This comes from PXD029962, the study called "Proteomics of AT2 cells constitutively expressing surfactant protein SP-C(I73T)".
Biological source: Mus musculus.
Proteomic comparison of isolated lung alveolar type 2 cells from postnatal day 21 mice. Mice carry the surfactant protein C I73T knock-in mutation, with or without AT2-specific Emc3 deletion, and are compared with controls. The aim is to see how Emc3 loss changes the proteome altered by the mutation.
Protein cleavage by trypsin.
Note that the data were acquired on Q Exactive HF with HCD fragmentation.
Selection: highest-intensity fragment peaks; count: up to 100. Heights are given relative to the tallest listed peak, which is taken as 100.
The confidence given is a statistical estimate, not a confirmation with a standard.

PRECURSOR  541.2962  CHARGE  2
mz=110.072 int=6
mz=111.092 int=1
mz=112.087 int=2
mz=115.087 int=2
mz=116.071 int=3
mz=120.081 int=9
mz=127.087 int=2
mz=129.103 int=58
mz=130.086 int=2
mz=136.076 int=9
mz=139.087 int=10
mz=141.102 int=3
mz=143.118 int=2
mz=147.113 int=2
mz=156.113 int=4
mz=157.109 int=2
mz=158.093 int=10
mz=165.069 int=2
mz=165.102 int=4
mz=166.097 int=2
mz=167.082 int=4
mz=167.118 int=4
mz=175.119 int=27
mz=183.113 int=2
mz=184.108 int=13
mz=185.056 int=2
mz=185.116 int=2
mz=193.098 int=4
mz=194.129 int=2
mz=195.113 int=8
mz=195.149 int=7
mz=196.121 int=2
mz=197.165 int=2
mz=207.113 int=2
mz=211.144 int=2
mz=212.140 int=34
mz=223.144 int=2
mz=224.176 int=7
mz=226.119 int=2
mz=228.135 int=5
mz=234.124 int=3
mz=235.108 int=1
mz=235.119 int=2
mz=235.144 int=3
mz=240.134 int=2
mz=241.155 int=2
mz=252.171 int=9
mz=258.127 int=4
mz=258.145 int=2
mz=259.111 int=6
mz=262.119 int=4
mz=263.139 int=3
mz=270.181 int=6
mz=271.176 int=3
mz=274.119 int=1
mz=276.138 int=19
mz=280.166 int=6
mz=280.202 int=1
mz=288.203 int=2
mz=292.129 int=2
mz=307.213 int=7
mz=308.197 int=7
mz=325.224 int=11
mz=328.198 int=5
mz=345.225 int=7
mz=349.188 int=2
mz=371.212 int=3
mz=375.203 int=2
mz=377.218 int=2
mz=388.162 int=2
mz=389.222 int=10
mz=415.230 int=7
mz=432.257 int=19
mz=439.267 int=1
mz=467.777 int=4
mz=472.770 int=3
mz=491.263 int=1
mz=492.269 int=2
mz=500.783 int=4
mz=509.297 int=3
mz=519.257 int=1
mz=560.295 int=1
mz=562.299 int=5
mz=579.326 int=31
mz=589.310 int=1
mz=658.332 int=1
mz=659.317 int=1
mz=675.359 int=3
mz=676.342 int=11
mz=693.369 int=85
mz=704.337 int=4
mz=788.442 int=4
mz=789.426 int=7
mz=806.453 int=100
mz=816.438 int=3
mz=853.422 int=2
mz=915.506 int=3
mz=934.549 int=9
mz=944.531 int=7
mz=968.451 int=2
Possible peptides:
1. M[Oxidation]KLNFSGLR, 99%
Modifications: oxidation on M1 | Molecular formula: C47H80N14O13S | Theoretical neutral mass: 1080.5750 Da | Precursor error: +2.6 ppm | Bond coverage: 8 of 8 | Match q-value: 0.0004 | Protein match: Carbonyl reductase [NADPH] 2 (Cbr2, P08074) | Position in protein: 1-9 | Species: Mus musculus | Residues the ladder does not order: none
Peaks accounted for:
112.09 imm(R-NH3)
120.08 imm(F)
157.11 y(1)-H2O
158.09 y(1)-NH3
175.12 y(1)
207.11 int. FS-CO
212.14 b(2)-CH4SO
228.14 int. LN
234.12 int. NF-CO
235.11 int. FS
240.13 int. SGL-H2O
258.13 b(2)-H2O
258.15 int. SGL
259.11 b(2)-NH3
262.12 int. NF
271.18 y(2)-NH3
274.12 int. FSG-H2O
276.14 b(2)
288.20 y(2)
292.13 int. FSG
325.22 b(3)-CH4SO
328.20 y(3)-NH3
345.23 y(3)
371.21 b(3)-H2O
375.20 int. LNF
389.22 b(3)
415.23 y(4)-NH3
432.26 y(4)
439.27 b(4)-CH4SO
467.78 y(8) 2+
509.30 p-CH4SO 2+
562.30 y(5)-NH3
579.33 y(5)
675.36 y(6)-H2O
676.34 y(6)-NH3
693.37 y(6)
788.44 y(7)-H2O
789.43 y(7)-NH3
806.45 y(7)
934.55 y(8)